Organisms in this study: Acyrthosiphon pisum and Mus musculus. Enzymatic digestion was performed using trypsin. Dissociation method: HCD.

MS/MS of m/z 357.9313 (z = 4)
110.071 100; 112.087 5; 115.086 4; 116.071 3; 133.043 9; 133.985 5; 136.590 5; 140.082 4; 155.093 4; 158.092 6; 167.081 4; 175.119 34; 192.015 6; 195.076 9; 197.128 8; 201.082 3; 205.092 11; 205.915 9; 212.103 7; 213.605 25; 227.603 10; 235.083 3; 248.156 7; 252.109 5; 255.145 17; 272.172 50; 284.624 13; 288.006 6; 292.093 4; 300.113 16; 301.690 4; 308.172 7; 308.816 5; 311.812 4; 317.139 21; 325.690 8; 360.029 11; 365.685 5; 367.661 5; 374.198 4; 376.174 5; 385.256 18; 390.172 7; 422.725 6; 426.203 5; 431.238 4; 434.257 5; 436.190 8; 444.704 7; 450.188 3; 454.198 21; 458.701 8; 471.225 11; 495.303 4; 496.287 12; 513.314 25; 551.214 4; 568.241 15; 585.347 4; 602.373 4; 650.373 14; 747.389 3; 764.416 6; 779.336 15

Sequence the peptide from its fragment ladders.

The neutral mass of the precursor (m/z 357.9313, 4+) is 1427.696 Da.

y series, read from the C-terminus, starting from water plus a proton (19.018):
y1 175.119: +156.101 = R
y2 272.172: +97.053 = P
y3 385.256: +113.084 = L/I
y4 513.314: +128.058 = Q
y5 650.373: +137.059 = H
y6 764.416: +114.043 = N
Interval from the last y ion to the full peptide (MH+): 664.29 = a gap, not read here

Starting from a proton (1.007), the b series reads from the N-terminus:
b2 317.139: +316.132 = a gap, perhaps C(+57.02) + R
b3 454.198: +137.059 = H
b4 568.241: +114.043 = N
b6 779.336: +211.095 = a gap, perhaps N + P

From b 568.241, y 764.416 and the neutral mass: 97.05 = P

Putting the steps together: <gap 316.132>HNPNHQLPR. This is not a full sequence. Leu and Ile weigh the same, so both are written L.

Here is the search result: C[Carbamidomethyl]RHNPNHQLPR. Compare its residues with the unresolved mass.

316.132 Da is C[Carbamidomethyl]R, whose residues add up to 316.132.
The whole peptide comes to 1427.695 Da, against 1427.696 measured.

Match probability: 99%
Marked peaks: 110.071 immonium H; 112.087 immonium R-NH3; 133.043 a1; 136.590 y2++; 158.092 y1-NH3; 175.119 y1; 212.103 internal-NP; 227.603 b3++; 252.109 internal-HN; 255.145 y2-NH3; 272.172 y2; 284.624 b4++; 300.113 b2-NH3; 317.139 b2; 325.690 y5++; 374.198 y6-NH3++; 385.256 y3; 390.172 b6++; 422.725 y7-NH3++; 426.203 a3; 431.238 y7++; 436.190 b3-H2O; 450.188 b7-NH3++; 454.198 b3; 458.701 b7++; 495.303 y4-H2O; 496.287 y4-NH3; 513.314 y4; 551.214 b4-NH3; 568.241 b4; 650.373 y5; 747.389 y6-NH3; 764.416 y6; 779.336 b6